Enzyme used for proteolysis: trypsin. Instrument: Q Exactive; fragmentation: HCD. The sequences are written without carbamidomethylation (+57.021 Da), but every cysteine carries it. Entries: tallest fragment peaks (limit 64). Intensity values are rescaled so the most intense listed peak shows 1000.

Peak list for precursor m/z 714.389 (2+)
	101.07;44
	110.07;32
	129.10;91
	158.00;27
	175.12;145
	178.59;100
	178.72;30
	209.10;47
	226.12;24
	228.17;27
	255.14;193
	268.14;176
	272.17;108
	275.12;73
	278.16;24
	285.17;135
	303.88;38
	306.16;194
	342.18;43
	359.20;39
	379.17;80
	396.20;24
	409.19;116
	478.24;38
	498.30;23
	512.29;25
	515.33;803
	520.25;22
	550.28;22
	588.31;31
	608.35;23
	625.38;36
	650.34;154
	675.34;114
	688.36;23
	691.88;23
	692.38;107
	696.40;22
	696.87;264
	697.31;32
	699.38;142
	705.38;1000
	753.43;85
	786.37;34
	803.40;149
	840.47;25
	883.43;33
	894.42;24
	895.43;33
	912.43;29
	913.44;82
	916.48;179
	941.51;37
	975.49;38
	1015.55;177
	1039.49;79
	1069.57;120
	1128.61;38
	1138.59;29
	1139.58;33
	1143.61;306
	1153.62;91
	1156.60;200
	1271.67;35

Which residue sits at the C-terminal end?
R (arginine).

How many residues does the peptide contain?
12 residues long.

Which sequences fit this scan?
1) QRQVLQSTQSPR, 0.99

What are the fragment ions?
101.07: a1; 175.12: y1; 255.14: y2-NH3; 268.14: b2-NH3; 272.17: y2; 285.17: b2; 342.18: y3-NH3; 359.20: y3; 396.20: b3-NH3; 512.29: b4; 588.31: y5; 608.35: b5-NH3; 625.38: b5; 675.34: y6; 705.38: p-H2O++; 753.43: b6; 786.37: y7-NH3; 803.40: y7; 840.47: b7; 916.48: y8; 941.51: b8; 1015.55: y9; 1069.57: b9; 1128.61: a10; 1138.59: b10-H2O; 1139.58: b10-NH3; 1143.61: y10; 1156.60: b10

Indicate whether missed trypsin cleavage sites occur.
Cleavage did not occur after R2; the total is 1.

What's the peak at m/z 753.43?
m/z 753.43 is due to b6, that is, the first 6 residues (QRQVLQ), charge 1+.